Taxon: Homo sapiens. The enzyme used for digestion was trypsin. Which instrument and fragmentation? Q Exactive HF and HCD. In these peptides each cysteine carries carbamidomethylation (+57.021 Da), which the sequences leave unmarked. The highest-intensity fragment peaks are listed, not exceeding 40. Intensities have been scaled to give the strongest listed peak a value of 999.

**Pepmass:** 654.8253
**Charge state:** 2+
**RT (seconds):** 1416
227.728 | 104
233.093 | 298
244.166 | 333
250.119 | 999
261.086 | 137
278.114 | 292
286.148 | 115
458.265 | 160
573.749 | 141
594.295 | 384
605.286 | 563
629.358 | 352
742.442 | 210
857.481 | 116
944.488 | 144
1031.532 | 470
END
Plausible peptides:
* NYSSDLGK(lac)QPK, probability 90%
Modified residues: lactylation on K8 | Formula: C56H89N15O21 | Monoisotopic mass: 1307.6357 Da | Mass error: +0.2 ppm | Explained intensity: 63% | Bonds covered: 6 of 10 | Protein match: Protein timeless homolog (TIMELESS, Q9UNS1) | Location: 306-316 | Neutral mass: 1307.636 Da
Assignments: 244.17 is y_2 | 629.36 is y_5 | 742.44 is y_6 | 857.48 is y_7 | 944.49 is y_8 | 1031.53 is y_9 | 278.11 is b_2 | 261.09 is b_2-NH3 | 250.12 is a_2